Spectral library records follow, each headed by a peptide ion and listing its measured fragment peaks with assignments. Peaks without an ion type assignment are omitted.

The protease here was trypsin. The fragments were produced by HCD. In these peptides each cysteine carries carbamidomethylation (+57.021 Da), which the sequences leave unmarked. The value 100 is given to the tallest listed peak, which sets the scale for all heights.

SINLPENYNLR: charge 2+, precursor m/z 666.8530
173.129 40 "a2"
175.119 5 "y1"
183.113 3 "b2-H2O"
199.109 2 "int PE-CO"
200.140 18 "int IN-CO"
201.124 22 "b2"
227.105 2 "int PE"
228.135 8 "int IN"
244.094 4 "int EN"
278.116 1 "int NY"
288.205 1 "y2"
297.157 3 "b3-H2O"
298.141 2 "b3-NH3"
315.167 37 "b3"
341.221 2 "int INL"
402.249 2 "y3"
411.225 2 "b4-NH3"
444.226 1 "y7-H2O(2+)"
453.228 13 "y7(2+)"
509.770 2 "y8(2+)"
565.313 2 "y4"
679.354 8 "y5"
808.398 6 "y6"
888.423 4 "y7-NH3"
905.450 100 "y7"
1018.535 9 "y8"
1115.548 3 "y9-NH3"
1132.579 14 "y9"
Probability correct: 99%